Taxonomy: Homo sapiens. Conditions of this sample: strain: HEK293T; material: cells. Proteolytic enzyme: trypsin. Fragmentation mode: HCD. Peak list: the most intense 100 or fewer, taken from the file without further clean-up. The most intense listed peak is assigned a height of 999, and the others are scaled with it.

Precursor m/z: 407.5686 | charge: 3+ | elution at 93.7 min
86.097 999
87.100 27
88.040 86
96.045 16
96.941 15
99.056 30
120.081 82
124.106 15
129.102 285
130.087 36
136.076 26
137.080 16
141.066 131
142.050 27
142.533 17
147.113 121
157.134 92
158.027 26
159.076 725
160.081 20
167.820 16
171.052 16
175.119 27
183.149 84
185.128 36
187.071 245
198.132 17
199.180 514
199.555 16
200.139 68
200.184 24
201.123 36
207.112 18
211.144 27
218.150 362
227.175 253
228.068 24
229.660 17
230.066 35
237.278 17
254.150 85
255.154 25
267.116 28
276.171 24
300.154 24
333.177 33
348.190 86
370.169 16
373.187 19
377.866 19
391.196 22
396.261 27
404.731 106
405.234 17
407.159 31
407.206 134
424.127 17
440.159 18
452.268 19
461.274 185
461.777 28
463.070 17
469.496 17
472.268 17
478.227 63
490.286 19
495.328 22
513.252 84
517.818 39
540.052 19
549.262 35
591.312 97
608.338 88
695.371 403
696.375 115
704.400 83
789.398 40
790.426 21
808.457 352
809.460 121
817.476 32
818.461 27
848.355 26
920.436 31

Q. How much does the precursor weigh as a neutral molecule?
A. Result 1219.684 Da; calc: (m/z − 1.00728) × 3.

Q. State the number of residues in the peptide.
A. 11 residues.

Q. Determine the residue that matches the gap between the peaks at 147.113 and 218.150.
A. The gap comes to 71.037. The residue that fits is alanine (A), residue mass 71.037.

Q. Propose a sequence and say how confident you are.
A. DALLLSFKDAK, 0.99

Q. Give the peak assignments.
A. immonium L/I at 86.10, a2 at 159.08, internal LL-CO at 199.18, y6 at 695.37, y2 at 218.15, y7 at 808.46, y1-H2O at 129.10, internal LL at 227.18, b2 at 187.07, y4 at 461.27, y1 at 147.11, y7 M+1 at 809.46, y6 M+1 at 696.38, y7 2+ at 404.73, y5-NH3 at 591.31, internal AL-CO at 157.13, y5 at 608.34, y6 2+ at 348.19, a1 at 88.04, immonium F at 120.08, y2-H2O at 200.14, internal SFKD at 478.23, y9 2+ at 517.82, internal AL at 185.13, y1-NH3 at 130.09, y2-NH3 at 201.12, y3 at 333.18, immonium L/I M+1 at 87.10, internal LL-CO M+1 at 200.18, b3 at 300.15, internal FK at 276.17, internal FKD at 391.20, a2 M+1 at 160.08, y8-H2O 2+ at 452.27, y7 2+ M+1 at 405.23

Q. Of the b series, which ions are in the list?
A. b2 and b3.

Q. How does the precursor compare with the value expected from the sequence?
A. The m/z should be 407.5677 in theory, so the error is +2.2 ppm.